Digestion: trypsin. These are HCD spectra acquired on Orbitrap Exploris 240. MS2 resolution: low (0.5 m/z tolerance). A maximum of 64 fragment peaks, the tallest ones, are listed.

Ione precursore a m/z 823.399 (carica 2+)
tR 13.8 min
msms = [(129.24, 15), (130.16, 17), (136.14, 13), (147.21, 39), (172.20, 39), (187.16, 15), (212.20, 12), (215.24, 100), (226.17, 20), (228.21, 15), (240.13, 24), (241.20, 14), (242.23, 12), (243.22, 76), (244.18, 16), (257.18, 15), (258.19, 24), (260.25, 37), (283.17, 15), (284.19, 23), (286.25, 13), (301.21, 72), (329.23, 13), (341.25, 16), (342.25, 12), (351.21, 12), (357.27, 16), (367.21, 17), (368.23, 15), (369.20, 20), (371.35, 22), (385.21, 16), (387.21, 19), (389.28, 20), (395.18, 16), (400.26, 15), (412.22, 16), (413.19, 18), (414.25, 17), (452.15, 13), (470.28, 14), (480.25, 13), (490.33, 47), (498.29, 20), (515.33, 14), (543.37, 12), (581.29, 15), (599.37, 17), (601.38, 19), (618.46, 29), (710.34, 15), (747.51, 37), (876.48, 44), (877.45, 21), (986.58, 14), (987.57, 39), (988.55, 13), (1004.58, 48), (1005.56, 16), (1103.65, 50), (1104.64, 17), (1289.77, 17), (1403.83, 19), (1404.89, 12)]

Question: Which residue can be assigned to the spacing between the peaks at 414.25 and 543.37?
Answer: Gap of 129.12 observed, consistent with residue mass 129.04 for glutamate (E).

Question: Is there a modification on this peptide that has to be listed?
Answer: No reportable modification.

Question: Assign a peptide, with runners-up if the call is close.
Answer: LENGEVQEEQTELK
P(correct): 0.99
Could also be: -

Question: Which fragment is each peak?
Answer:
* 147.21 = y(1)
* 260.25 = y(2)
* 389.28 = y(3)
* 490.33 = y(4)
* 618.46 = y(5)
* 747.51 = y(6)
* 876.48 = y(7)
* 1004.58 = y(8)
* 1103.65 = y(9)
* 1289.77 = y(11)
* 1403.83 = y(12)
* 243.22 = b(2)
* 357.27 = b(3)
* 414.25 = b(4)
* 543.37 = b(5)
* 129.24 = y(1)-H2O
* 130.16 = y(1)-NH3
* 371.35 = y(3)-H2O
* 601.38 = y(5)-NH3
* 986.58 = y(8)-H2O
* 987.57 = y(8)-NH3
* 215.24 = a(2)
* 329.23 = a(3)
* 515.33 = a(5)
* 877.45 = y(7) isotope
* 988.55 = y(8)-NH3 isotope
* 1005.56 = y(8) isotope
* 1104.64 = y(9) isotope
* 1404.89 = y(12) isotope